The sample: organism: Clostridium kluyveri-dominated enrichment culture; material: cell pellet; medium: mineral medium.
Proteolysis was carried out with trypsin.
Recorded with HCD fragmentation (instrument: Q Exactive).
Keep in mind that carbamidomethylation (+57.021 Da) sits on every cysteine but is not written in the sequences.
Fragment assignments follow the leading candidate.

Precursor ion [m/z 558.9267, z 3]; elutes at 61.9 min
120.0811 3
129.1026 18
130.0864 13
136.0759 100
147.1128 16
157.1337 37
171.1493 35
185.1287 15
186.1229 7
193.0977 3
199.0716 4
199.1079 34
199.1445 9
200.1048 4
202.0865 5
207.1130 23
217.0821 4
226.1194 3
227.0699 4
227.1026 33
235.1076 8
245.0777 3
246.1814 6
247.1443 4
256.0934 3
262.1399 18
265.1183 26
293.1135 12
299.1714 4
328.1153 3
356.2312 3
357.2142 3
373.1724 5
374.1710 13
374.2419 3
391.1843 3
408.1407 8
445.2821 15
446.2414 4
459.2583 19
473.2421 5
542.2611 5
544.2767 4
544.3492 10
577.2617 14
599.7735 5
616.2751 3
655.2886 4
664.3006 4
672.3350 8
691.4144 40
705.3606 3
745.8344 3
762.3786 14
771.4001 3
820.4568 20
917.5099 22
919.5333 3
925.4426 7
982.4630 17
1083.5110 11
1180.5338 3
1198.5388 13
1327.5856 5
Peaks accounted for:
y1: 147.1128
y2: 262.1399
y3: 391.1843
y4: 577.2617
y5: 705.3606
y6: 762.3786
y7: 925.4426
y8: 982.4630
y9: 1083.5110
y9^2+: 542.2611
y10: 1198.5388
y10^2+: 599.7735
y11: 1327.5856
y11^2+: 664.3006
b2: 185.1287
y1-H2O: 129.1026
y1-NH3: 130.0864
y3-H2O: 373.1724
y10-H2O: 1180.5338
y11-H2O^2+: 655.2886
a2: 157.1337
internal-GK: 186.1229
internal-DT-H2O: 199.0716
internal-AY-CO: 207.1130
internal-DT: 217.0821
internal-AY: 235.1076
internal-ED: 245.0777
internal-YE-CO: 265.1183
internal-YE: 293.1135
internal-YED: 408.1407
imm(Y): 136.0759
Putative peptide: LAYEDTGYGKWEDK
Match probability: 0.99
PTMs: none; Molecular formula: C76H107N17O26; Monoisotopic mass: 1673.7573 Da; Precursor mass error: +0.6 ppm; Cleavages seen: 12 of 13; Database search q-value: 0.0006; Neutral mass: 1673.758 Da